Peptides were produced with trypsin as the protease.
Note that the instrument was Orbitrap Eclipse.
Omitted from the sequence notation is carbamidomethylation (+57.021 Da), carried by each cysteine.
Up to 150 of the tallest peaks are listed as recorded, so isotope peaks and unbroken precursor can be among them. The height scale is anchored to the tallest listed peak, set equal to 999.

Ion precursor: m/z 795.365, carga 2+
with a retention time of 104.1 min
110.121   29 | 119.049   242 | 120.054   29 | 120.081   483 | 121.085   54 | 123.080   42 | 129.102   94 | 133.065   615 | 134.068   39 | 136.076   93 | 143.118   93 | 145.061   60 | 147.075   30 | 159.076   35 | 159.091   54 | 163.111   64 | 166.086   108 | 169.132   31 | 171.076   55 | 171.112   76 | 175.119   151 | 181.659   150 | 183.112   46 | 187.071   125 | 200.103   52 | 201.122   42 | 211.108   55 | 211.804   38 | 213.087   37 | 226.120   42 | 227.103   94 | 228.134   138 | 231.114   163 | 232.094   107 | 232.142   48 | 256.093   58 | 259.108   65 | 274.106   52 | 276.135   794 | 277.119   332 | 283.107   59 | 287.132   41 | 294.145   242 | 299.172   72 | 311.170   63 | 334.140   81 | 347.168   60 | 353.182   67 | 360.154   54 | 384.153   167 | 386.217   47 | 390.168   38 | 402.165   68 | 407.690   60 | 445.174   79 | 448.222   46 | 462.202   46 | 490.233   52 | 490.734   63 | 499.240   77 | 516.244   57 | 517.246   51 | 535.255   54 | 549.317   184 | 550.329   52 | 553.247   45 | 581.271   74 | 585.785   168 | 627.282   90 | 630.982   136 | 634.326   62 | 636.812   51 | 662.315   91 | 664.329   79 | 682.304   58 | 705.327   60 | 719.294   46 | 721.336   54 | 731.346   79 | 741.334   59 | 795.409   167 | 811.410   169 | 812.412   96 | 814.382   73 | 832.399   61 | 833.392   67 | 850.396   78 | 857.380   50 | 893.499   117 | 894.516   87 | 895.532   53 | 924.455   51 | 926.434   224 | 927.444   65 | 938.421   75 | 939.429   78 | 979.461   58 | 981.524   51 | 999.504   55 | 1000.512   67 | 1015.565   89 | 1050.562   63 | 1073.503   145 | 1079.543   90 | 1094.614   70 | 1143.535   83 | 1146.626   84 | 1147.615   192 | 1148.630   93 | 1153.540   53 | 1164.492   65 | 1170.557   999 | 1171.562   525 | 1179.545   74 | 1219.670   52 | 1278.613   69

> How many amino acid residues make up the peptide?
15 amino acid residues.

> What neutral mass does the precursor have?
It comes to 1588.715 Da, via (m/z − 1.00728) × 2.

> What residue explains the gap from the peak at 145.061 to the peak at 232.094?
The gap comes to 87.033. The residue that fits is serine (S), residue mass 87.032.

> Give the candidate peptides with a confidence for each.
SGSSTPFDFDGFLGR (high, 99%)

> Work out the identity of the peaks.
175.12,y1
232.14,y2
549.32,y5
664.33,y6
811.41,y7
926.43,y8
1073.50,y9
1170.56,y10
585.79,y10 2+
145.06,b2
232.09,b3
1153.54,y10-NH3
402.17,b5-H2O
360.15,PFD internal
120.08,imm F
121.09,imm F M+1
812.41,y7 M+1
927.44,y8 M+1
1171.56,y10 M+1

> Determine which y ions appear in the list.
y1, y2, y5, y6, y7, y8, y9 and y10.